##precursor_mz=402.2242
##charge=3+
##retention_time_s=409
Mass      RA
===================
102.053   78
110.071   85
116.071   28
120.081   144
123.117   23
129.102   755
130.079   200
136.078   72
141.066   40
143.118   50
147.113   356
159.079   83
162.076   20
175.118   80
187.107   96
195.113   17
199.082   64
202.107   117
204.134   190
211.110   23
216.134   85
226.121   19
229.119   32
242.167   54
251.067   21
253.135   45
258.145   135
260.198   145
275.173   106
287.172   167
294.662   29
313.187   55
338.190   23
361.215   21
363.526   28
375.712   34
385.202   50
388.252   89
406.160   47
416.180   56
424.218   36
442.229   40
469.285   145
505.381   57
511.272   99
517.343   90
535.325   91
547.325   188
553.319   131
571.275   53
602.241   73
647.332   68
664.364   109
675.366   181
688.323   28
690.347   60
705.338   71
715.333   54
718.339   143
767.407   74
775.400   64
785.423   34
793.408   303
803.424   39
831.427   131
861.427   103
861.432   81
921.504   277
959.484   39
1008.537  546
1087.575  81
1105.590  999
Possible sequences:
1. VPSKEEFIQK (prob. 99%)
Formula: C55H89N13O17; Precursor error: +0.7 ppm; Explained intensity: 55%; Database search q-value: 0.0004
Annotated peaks:
120.081,imm F
129.102,y1-H2O
147.113,y1
216.134,internal SK
258.145,y2-NH3
275.173,y2
313.187,internal PSK
388.252,y3
406.160,internal EEF
442.229,internal PSKE
535.325,y4
571.275,internal PSKEE
647.332,y5-NH3
664.364,y5
718.339,internal PSKEEF
775.400,y6-H2O
793.408,y6
921.504,y7
1008.537,y8
1087.575,y9-H2O
1105.590,y9

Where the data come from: Enzyme used for proteolysis: trypsin.